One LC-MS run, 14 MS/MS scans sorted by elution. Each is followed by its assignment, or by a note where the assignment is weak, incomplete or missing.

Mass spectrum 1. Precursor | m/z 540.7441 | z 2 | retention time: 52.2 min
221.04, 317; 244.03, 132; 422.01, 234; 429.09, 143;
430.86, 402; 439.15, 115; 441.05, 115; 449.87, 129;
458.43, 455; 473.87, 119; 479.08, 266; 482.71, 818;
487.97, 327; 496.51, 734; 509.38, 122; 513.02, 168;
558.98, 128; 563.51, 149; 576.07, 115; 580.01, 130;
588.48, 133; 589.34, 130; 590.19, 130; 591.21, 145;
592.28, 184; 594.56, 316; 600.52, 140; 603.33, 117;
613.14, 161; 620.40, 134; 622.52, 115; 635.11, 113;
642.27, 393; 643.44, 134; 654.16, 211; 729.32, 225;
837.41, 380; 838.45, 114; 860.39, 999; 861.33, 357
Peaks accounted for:
- 221.04: y_2+ +MA
- 439.15: y_4+ +SM
- 837.41: y_8+
- 244.03: b_2+ +DQ
- 429.09: b_4+ +GK
- 642.27: b_6+ +NV
- 729.32: b_7+ +S
- 860.39: b_8+ +M
- 430.86: b_8++
- 643.44: b_6+ 13C
- 838.45: y_8+ 13C
- 861.33: b_8+ 13C
What it could be:
- DQGKNVSMMA	high, 95%
Chemical formula: C42H73N13O16S2
Calculated mass: 1079.4740 Da
Matched intensity: 38%
Cleavages seen: 5 of 9
Residues the ladder does not order: D1-Q2, G3-K4, N5-V6, M9-A10

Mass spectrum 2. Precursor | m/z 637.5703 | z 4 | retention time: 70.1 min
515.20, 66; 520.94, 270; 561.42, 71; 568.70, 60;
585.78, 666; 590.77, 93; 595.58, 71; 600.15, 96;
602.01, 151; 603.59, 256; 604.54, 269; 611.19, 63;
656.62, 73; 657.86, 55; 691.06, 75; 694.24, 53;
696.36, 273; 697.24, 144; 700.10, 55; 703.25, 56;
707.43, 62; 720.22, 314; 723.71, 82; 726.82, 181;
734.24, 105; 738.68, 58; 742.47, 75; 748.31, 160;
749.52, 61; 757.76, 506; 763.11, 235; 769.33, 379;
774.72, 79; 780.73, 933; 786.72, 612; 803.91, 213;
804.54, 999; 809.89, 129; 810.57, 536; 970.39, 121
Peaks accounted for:
- 585.78: y_9++
- 742.47: y_12++ +DVV
- 515.20: b_5+
- 590.77: b_11++
- 810.57: y_14-H2O++ or b_15++
What it could be:
- DRGVSFTFGPDVVSRFLHKHDM	moderate, 75%
- something unlisted	very low, 25%

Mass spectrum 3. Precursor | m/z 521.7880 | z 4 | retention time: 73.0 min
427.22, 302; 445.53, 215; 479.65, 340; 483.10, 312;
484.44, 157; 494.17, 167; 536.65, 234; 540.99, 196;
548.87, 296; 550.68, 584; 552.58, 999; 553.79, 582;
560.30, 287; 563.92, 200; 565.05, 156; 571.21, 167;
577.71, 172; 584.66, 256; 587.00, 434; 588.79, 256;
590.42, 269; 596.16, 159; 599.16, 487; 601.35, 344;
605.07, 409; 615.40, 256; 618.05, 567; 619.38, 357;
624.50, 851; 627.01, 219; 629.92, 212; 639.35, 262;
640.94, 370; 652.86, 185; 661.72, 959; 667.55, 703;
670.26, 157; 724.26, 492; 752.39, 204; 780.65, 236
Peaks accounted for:
- 780.65: y_13++
- 639.35: b_6+
- 752.39: b_7+ +I
What it could be:
- DIKPANILLDHRGMIKYS	high, 90%
Chemical formula: C93H154N26O26S
Calculated mass: 2083.1248 Da
Matched intensity: 5%
Cleavages seen: 3 of 17
Residues the ladder does not order: D1-A5, L8-S18

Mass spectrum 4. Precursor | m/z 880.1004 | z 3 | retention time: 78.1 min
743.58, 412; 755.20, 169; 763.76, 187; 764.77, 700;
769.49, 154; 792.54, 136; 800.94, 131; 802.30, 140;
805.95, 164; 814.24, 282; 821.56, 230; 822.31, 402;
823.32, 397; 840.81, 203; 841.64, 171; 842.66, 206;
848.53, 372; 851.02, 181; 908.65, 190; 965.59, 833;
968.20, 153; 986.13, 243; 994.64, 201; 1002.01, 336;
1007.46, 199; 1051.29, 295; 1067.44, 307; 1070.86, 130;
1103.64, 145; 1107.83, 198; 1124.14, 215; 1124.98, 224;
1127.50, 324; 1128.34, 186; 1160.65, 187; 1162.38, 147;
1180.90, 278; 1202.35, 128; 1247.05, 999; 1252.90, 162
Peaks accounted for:
- 1124.14: y_21++
- 1180.90: y_22++ +L
- 1103.64: b_20++
- 1160.65: b_21++ +N
- 1247.05: b_23++ +TA
- 1067.44: y_20++ or b_9-NH3+
What it could be:
- DYLNYETGKFSKSRGVGVFGNTAQ	moderate, 75%
- something unlisted	very low, 25%

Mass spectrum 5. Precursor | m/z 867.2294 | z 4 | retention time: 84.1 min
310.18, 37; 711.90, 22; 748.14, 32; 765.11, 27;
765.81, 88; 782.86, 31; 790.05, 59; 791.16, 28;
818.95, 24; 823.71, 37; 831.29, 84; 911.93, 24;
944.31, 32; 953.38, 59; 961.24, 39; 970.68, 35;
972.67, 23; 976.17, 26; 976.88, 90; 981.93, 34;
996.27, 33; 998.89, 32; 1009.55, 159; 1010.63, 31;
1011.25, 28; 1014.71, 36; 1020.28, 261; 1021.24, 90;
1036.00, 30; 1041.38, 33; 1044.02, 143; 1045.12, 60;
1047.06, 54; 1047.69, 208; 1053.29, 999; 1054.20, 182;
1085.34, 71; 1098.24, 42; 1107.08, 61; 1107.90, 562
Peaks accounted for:
- 1020.28: b_19++
- 1053.29: b_30+++
- 1009.55: y_28+++ or a_11+
What it could be:
- DVILVAPKGSGRTVRTLFKEGRGINSSFAVYQ	moderate, 75%
- something unlisted	very low, 25%

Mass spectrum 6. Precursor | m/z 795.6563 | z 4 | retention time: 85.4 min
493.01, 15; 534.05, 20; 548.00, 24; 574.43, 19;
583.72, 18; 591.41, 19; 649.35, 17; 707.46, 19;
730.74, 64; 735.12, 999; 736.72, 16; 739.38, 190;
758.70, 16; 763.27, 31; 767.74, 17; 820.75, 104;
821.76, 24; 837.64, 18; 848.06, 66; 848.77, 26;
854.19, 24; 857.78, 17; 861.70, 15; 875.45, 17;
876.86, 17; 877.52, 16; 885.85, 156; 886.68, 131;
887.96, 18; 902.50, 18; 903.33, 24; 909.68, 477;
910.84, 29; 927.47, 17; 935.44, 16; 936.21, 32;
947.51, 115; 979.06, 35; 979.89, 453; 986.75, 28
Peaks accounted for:
- 739.38: y_11++
- 820.75: y_12++ +Y
- 848.06: y_20+++
- 885.85: y_13++ or y_21+++
What it could be:
- DEPIAIRPTSETVMYPYYAKWIRSHR	high, 90%
Chemical formula: C145H219N39O40S
Calculated mass: 3178.6022 Da
Matched intensity: 15%
Cleavages seen: 3 of 25
Residues the ladder does not order: D1-I6, R7-M14, P16-R26

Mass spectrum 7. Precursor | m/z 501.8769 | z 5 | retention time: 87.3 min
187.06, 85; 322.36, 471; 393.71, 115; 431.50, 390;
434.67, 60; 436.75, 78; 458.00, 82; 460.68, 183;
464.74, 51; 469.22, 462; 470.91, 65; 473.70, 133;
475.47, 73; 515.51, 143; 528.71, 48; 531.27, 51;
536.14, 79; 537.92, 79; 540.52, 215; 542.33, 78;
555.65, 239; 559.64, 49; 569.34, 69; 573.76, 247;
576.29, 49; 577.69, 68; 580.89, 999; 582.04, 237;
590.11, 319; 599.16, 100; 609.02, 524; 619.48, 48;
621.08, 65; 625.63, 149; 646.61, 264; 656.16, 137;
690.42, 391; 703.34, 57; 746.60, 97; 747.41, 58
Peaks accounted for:
- 515.51: y_4+
- 322.36: y_5++ +K
- 540.52: y_9++
- 590.11: y_10++ +V
- 393.71: y_10+++
- 646.61: y_11++ +L
- 431.50: y_11+++
- 469.22: y_12+++ +I
- 187.06: b_2+ +DA
What it could be:
- DATYKFFEVILVDPSHKAIRR	high, 90%
Chemical formula: C116H181N31O31
Calculated mass: 2504.3540 Da
Matched intensity: 35%
Cleavages seen: 7 of 20
Residues the ladder does not order: D1-A2, T3-V9, D13-H16, A18-R21

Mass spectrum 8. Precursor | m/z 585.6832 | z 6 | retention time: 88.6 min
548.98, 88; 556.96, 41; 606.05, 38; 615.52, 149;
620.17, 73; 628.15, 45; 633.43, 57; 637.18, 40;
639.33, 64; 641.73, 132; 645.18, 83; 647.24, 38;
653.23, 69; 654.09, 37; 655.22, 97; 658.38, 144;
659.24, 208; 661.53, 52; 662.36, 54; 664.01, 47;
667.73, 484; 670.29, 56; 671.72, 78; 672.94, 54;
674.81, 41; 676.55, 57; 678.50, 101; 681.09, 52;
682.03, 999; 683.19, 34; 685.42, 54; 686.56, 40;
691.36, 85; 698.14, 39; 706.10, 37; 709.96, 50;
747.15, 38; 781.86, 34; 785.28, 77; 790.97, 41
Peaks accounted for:
- 615.52: y_6+
- 655.22: b_6+
What it could be:
- DVSKKPYNVKYGLNHVVALIEAKKAKLVLIAS	low, 50%
- something unlisted	low, 50%

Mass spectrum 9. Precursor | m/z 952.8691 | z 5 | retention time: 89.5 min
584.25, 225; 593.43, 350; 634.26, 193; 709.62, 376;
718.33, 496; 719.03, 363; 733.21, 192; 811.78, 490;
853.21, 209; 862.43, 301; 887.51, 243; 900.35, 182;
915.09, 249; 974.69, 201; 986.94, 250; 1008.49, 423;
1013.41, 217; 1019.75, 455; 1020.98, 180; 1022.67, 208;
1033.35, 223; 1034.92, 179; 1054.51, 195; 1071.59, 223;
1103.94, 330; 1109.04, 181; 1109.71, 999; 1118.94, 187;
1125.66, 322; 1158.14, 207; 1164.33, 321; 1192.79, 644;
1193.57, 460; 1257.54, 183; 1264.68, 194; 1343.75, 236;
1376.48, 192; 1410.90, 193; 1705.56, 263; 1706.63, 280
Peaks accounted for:
- 634.26: y_5+
- 733.21: y_6+ +V
- 862.43: y_7+ +E
- 1705.56: y_14+
- 1109.71: y_28+++
- 1192.79: y_30+++ +SY
- 709.62: b_6+
- 593.43: b_10++
- 718.33: b_12++ +SY
- 887.51: b_15++ +PIQ
- 1257.54: b_32+++
- 1343.75: b_34+++ +EE
- 1376.48: b_35+++ +V
- 1054.51: b_9-H2O+
- 853.21: y_21-H2O+++ or y_14++
- 1706.63: y_14+ 13C
What it could be:
- DTVKKHSEFISYPIQLVVTREVEKEVPEEEETEEVKNEED	high, 90%
Chemical formula: C207H327N51O77
Calculated mass: 4759.3240 Da
Matched intensity: 45%
Cleavages seen: 9 of 39
Residues the ladder does not order: D1-H6, S7-I10, S11-Y12, P13-Q15, L16-V26, P27-T32, K36-D40

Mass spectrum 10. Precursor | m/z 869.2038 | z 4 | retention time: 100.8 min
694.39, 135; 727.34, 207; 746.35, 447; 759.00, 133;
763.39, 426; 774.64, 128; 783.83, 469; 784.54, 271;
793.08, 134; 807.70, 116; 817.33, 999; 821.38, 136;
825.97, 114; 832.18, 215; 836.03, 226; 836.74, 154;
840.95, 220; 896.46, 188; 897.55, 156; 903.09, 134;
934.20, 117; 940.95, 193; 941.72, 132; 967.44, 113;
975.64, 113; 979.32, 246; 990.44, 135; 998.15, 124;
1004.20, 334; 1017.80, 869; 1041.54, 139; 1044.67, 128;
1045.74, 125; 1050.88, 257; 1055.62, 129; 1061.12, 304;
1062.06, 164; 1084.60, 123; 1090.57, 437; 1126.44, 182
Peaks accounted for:
- 1055.62: b_10+
- 1090.57: b_19++
- 746.35: b_20+++ +G
- 783.83: b_21+++ +L
- 1061.12: b_29+++
- 967.44: b_9-NH3+
What it could be:
- DTKAITPEQAKLYRHLTIVGLVGSIDNDMSST	moderate, 65%
- something unlisted	very low, 35%

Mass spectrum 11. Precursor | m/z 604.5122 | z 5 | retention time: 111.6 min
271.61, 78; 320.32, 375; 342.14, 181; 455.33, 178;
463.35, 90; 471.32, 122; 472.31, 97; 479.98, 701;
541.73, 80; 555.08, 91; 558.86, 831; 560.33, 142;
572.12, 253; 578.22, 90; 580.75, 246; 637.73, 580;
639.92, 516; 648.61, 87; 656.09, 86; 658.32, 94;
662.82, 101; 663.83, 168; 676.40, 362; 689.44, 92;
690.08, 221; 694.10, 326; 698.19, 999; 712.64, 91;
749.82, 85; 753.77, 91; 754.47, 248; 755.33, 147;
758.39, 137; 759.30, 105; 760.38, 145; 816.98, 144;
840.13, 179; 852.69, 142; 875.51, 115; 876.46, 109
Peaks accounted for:
- 479.98: y_7++
- 637.73: y_10++ +LSD
- 694.10: y_11++ +I
- 758.39: y_12++ +E
- 840.13: y_13++ +Y
- 875.51: y_14++ +A
- 816.98: b_13++
What it could be:
- DDSFFKC[Carbamidomethyl]IQKAYEILSDPVRRRQF	high, 90%
Chemical formula: C135H208N38O39S
Calculated mass: 3017.5182 Da
Matched intensity: 24%
Cleavages seen: 6 of 23
Residues the ladder does not order: D1-K10, L15-D17, P18-F24

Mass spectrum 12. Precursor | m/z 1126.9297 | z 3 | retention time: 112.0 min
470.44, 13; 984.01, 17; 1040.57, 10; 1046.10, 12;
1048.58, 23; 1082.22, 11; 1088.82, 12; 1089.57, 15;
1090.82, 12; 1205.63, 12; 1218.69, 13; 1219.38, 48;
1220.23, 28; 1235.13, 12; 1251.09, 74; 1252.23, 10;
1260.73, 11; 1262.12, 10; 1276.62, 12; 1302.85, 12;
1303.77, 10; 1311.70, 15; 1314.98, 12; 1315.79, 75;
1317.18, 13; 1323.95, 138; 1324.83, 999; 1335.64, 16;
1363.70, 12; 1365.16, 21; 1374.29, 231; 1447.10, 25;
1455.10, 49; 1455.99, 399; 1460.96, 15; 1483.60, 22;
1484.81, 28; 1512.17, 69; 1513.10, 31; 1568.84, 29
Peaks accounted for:
- 1048.58: y_18++
- 1219.38: y_21++ +PDE
- 1323.95: y_23++ +PL
- 1455.10: y_25++ +YV
- 1512.17: y_26++ +I
- 1568.84: y_27++ +L
- 1483.60: b_13+
What it could be:
- DQLIYVPLPDEEARFSILQTQLRHTPVAE	high, 90%
Chemical formula: C152H240N40O47
Calculated mass: 3377.7620 Da
Matched intensity: 15%
Cleavages seen: 7 of 28
Residues the ladder does not order: D1-Q2, Y5-V6, P7-L8, P9-E11, E12-A13, R14-E29

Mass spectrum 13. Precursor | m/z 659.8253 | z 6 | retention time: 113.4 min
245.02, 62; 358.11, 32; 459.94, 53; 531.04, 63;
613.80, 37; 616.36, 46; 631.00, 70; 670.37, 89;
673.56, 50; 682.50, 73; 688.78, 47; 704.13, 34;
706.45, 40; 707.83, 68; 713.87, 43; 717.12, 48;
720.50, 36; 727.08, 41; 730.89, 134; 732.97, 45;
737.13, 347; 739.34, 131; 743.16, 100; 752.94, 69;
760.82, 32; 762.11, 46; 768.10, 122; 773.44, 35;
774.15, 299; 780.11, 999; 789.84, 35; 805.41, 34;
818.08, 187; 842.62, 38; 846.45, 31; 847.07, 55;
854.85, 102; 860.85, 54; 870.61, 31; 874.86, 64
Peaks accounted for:
- 818.08: y_6+
- 670.37: y_16+++
- 737.13: y_18+++ +SL
- 780.11: y_19+++ +E
- 245.02: b_2+ +DE
- 358.11: b_3+ +L
- 730.89: y_18-H2O+++
What it could be:
- DELTLTKADLEM[Oxidation]QIESLTEELAYLKKNHEEEM[Oxidation]K	high, 90%
Chemical formula: C169H277N41O63S2
Calculated mass: 3952.9173 Da
Matched intensity: 47%
Cleavages seen: 6 of 32
Residues the ladder does not order: D1-E2, T4-I14, S16-L17, T18-N27, H28-K33

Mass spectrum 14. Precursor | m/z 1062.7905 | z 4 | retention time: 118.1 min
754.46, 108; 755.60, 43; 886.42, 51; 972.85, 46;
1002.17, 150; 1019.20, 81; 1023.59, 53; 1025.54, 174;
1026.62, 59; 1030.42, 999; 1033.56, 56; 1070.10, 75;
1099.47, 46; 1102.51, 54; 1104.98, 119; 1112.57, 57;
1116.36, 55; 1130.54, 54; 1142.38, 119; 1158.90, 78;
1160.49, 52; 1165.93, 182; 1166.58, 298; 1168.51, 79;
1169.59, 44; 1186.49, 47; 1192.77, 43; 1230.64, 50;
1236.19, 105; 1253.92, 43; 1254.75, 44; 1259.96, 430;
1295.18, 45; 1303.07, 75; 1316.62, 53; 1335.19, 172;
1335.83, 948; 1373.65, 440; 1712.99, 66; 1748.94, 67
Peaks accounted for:
- 754.46: y_7+
- 1030.42: b_10+
- 1142.38: b_31+++
- 1165.93: b_32+++ +A
- 1335.19: b_37+++
- 1254.75: b_12-H2O+
- 755.60: y_7+ 13C
What it could be:
- DAPMFVVGVNLEKFNPSEKVISNASC[Carbamidomethyl]TTNC[Carbamidomethyl]LAPLAKVIN	low, 60%
- something unlisted	low, 40%

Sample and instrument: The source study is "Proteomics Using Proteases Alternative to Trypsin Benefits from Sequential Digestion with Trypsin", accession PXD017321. This sample is of Schizosaccharomyces pombe OY26 origin. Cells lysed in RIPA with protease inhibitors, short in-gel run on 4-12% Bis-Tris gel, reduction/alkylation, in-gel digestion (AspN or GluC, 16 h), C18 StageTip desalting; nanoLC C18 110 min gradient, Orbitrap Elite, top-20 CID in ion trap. Sample conditions: strain: oy26; material: whole cell lysate; extract: in-gel digest with AspN. The digest was prepared with Asp-N. Fragmentation by CID; spectra measured on LTQ Orbitrap Elite. MS2 resolution: low (0.5 m/z tolerance).